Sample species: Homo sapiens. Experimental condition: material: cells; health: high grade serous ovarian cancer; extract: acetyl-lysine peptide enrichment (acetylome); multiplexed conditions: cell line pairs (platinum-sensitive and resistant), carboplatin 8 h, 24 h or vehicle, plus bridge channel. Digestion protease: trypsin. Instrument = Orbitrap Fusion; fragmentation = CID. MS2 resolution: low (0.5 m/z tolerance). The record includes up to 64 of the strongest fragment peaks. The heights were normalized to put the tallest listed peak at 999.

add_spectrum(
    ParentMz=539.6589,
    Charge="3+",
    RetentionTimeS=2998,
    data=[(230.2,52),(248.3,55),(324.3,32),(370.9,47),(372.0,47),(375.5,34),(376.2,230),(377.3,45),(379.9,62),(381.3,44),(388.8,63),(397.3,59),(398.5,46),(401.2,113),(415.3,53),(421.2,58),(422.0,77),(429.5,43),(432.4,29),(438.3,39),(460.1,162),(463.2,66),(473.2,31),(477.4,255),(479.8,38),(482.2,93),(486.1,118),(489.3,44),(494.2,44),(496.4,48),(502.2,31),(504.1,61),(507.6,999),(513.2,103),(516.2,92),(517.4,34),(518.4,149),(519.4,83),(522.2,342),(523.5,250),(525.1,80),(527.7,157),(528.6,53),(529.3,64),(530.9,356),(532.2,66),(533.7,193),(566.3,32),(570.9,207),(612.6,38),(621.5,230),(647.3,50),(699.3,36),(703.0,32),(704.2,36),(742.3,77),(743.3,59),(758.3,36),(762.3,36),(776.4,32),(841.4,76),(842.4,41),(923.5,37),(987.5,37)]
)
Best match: [+229.1629]-EGVVGAVEK[+42.0106]TK[+229.1629]
Confidence: confident
Mods: a TMT 6/10/11-plex tag on the N-terminus, acetylation on K9 and a TMT 6/10/11-plex tag on K11; Error: -0.1 ppm; Explained intensity: 30%; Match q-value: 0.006; Measured neutral mass: 1615.955 Da
Annotated peaks:
mz,ion
376.2,y1
377.3,y1 isotope
401.2,y9+++
438.3,y5++
460.1,y2-NH3
477.4,y2
486.1,b8++
502.2,y7++
533.7,prec-H2O+++
570.9,b9++
621.5,b10++
647.3,y3
742.3,b6
776.4,y4
841.4,b7
842.4,b7 isotope